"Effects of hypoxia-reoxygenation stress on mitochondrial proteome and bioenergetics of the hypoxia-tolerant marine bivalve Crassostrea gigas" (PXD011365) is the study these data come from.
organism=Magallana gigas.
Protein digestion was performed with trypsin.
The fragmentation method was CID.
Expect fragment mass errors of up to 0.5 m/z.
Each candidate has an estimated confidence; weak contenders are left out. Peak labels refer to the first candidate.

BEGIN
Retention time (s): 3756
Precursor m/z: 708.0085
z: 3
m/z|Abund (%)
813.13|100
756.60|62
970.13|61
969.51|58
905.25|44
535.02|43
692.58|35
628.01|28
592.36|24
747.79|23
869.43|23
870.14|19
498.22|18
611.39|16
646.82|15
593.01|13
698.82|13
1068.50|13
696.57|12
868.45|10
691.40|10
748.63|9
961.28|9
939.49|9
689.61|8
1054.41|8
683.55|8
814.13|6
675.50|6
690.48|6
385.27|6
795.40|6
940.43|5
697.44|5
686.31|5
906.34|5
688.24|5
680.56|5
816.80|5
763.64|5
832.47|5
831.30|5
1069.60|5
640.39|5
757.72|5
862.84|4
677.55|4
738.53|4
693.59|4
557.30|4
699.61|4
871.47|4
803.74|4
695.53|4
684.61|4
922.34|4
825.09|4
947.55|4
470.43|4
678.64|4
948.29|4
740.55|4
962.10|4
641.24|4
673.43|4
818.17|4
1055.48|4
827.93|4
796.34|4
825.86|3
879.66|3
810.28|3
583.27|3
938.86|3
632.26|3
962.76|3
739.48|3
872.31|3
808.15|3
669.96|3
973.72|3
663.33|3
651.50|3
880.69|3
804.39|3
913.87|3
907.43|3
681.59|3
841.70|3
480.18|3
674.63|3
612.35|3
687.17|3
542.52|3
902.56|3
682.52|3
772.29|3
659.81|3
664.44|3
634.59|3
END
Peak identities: 1068.50 (y9); 535.02 (y9(2+)); 592.36 (y10(2+)); 628.01 (y11(2+)); 692.58 (y12(2+)); 756.60 (y13(2+)); 813.13 (y14(2+)); 869.43 (y15(2+)); 905.25 (y16(2+)); 969.51 (y17(2+)); 646.82 (y17(3+)); 385.27 (b4); 498.22 (b5); 611.39 (b6); 868.45 (b8); 939.49 (b9); 1054.41 (b10); 747.79 (y13-17(2+) or y13-18(2+)); 612.35 (b6 13C); 940.43 (b9 13C); 1055.48 (b10 13C); 1069.60 (y9 13C)
Proposed peptide: ALEALIQEADPGSDYRMDK 0.99
Mass error: -0.5 ppm
Backbone bonds with an ion: 9 of 18
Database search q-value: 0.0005
Residues the ladder does not order: A1-L2, P11-K19